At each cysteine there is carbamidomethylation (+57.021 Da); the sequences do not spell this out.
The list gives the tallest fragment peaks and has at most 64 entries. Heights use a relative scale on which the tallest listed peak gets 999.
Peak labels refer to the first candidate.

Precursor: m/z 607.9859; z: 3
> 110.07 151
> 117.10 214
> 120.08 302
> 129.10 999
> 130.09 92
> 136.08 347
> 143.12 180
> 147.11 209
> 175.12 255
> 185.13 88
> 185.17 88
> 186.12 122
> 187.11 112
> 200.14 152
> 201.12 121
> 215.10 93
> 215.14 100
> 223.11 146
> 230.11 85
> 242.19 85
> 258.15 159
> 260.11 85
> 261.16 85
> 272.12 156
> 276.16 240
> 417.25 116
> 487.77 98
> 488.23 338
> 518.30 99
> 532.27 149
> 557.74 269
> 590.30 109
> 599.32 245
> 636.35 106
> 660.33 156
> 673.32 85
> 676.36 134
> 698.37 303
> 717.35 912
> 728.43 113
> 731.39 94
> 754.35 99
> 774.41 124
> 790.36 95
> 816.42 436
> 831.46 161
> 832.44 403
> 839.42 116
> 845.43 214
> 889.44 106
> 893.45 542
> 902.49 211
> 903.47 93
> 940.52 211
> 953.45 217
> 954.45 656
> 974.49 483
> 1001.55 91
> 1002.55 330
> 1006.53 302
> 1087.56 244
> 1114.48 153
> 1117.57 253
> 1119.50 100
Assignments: {"y1 +R": 175.12, "y3 +LE": 417.25, "y4 +D": 532.27, "y5 +Q": 660.33, "y6 +G": 717.35, "y7 +V": 816.42, "b6": 636.35, "b9 +EAG": 893.45, "b10 +I": 1006.53, "a2": 200.14, "imm. H": 110.07}
Suggested sequence: NLTAHVEAGIVGQDLER
How sure: 0.99
Theoretical neutral mass: 1820.9381 Da
Precursor error: -1.2 ppm
Share of listed intensity explained: 24%
Backbone bonds with an ion: 8 of 16
Measured neutral mass: 1820.936 Da
Stretches of unproven order: N1-V6, E7-G9, L15-E16
Probably mixed in: VDGLTDELINK, charge 2, m/z 608.83; its peaks: y1 147.11, b2 215.10, y2 261.16, b3 272.12, y6 731.39, y7 832.44, y9 1002.55, y10 1117.57

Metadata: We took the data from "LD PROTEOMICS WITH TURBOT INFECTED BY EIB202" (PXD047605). Organism: Scophthalmus maximus. Sample conditions: material: liver lipid droplets; time: 48 hours post-injection; treatment: PBS injection (control). Peptides were generated by digestion with trypsin. Mass spectrometer: Q Exactive HF. Fragmentation method: HCD.